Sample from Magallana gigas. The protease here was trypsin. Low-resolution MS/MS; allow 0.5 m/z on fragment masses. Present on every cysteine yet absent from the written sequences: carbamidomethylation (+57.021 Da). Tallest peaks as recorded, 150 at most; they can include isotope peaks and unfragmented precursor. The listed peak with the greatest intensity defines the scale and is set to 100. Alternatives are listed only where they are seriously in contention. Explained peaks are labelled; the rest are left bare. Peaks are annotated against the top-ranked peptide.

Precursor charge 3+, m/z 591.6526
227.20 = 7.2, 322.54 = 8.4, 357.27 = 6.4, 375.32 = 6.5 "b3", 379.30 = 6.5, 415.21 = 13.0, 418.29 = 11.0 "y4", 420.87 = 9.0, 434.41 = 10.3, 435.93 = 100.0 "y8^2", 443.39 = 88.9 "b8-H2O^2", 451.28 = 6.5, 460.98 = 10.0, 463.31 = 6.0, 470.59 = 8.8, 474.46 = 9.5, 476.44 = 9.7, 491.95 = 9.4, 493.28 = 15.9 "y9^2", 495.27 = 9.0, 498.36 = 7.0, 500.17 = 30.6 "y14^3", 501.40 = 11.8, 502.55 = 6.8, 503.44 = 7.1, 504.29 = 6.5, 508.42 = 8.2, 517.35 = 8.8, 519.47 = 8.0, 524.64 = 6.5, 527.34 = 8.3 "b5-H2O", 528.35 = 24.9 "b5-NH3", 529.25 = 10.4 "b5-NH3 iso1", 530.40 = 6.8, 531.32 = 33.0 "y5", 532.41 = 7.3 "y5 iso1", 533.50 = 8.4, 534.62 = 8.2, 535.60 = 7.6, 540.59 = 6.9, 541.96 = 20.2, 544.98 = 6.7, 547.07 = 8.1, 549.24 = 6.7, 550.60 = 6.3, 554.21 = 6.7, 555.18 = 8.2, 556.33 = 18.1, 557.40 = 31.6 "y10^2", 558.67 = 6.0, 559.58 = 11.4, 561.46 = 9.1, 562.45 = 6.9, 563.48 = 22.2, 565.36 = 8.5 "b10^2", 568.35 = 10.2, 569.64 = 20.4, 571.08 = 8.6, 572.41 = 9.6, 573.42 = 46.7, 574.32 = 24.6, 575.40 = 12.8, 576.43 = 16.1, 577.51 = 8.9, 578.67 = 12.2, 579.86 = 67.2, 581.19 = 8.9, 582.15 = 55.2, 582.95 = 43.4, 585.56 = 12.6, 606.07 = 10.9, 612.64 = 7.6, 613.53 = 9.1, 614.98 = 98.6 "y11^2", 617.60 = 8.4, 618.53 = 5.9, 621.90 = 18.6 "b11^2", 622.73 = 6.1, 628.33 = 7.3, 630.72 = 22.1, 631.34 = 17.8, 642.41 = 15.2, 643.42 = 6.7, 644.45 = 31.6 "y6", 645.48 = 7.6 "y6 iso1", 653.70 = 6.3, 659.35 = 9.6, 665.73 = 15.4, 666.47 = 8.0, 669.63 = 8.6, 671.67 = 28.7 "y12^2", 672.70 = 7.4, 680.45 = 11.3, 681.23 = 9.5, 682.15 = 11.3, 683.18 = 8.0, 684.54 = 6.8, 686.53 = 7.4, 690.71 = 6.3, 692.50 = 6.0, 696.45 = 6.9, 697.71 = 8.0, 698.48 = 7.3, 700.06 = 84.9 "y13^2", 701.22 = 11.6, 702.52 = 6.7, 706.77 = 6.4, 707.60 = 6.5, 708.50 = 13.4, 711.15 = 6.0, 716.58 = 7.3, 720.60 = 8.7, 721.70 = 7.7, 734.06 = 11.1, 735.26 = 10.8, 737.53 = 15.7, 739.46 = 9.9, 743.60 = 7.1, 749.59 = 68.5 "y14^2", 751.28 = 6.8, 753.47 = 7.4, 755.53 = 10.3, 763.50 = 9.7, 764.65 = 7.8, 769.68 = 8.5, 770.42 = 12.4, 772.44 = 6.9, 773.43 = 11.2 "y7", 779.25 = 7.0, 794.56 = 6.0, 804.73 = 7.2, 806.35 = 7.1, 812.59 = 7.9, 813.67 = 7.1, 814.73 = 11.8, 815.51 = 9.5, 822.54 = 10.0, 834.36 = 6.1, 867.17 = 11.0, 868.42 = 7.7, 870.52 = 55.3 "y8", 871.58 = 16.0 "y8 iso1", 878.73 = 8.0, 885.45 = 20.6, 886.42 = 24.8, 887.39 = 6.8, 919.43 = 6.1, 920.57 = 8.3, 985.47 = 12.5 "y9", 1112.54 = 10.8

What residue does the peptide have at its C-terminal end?
K, that is, lysine.

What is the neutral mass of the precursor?
Using (m/z − 1.00728) × 3, the mass is 1771.936 Da.

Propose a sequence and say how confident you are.
#1 QFVGIDKDPELIEAAK (prob. 99%)

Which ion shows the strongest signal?
For m/z 435.93, the assignment is y8^2: the last 8 residues (PELIEAAK), charge 2+.

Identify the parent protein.
Ankyrin repeat and sterile alpha motif domain-containing protein 1B (A0A8W8NG89), residues 6 to 21 (not unique: other genes encoding it, 4).

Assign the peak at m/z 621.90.
The signal at m/z 621.90 corresponds to b11^2, namely the first 11 residues (QFVGIDKDPEL), charge 2+.

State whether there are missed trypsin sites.
No cut occurred after K7, so the count is 1.